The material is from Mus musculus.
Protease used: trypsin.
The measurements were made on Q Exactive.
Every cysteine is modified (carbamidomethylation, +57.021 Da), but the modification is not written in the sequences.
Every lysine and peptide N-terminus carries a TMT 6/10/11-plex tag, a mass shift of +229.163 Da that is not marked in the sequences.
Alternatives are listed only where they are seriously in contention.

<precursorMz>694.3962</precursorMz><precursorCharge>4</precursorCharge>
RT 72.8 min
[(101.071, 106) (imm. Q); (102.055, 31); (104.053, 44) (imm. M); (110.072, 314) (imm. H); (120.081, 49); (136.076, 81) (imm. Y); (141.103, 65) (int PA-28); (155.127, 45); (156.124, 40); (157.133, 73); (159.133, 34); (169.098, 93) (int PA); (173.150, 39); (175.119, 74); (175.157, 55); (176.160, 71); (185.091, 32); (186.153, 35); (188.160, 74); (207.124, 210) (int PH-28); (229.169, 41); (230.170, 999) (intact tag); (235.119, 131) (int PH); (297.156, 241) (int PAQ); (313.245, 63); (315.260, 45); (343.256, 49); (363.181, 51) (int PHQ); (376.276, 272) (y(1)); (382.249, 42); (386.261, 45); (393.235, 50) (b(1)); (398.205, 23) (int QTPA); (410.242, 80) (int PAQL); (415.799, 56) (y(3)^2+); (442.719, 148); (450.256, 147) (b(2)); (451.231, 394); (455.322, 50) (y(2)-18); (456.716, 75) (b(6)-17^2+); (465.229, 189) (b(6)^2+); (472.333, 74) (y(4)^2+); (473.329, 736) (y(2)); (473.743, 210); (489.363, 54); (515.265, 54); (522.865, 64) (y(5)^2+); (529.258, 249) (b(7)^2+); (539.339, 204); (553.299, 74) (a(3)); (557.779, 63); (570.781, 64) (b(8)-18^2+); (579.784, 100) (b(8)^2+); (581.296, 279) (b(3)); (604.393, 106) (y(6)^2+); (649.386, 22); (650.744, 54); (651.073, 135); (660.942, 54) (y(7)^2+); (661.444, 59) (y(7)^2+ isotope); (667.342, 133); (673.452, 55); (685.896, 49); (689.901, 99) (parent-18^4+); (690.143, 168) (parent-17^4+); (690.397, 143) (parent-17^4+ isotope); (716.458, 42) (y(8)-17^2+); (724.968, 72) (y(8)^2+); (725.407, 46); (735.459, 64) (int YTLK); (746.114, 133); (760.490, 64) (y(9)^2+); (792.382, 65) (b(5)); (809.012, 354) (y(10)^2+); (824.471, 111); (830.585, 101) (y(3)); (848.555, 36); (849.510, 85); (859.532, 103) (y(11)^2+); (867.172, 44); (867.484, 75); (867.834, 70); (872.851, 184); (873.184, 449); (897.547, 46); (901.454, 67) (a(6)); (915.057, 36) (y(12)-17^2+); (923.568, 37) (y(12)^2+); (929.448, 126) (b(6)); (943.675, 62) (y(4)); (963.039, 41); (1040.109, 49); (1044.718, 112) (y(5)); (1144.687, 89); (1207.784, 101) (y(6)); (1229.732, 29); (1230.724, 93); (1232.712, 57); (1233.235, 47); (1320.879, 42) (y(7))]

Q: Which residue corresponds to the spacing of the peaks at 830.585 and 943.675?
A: The spacing of 113.090 matches leucine or isoleucine (L/I), whose residue mass is 113.084.

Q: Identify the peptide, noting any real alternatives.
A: YGMNPHQTPAQLYTLKPK (very high)

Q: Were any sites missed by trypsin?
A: None.

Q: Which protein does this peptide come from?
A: Bifunctional purine biosynthesis protein ATIC (Atic, Q9CWJ9), residues 208 to 225.

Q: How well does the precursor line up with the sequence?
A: Calculated m/z 694.3962 implies an error of 0.0 ppm.

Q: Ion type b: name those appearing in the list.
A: b1, b2, b3, b5, b6, b7 and b8.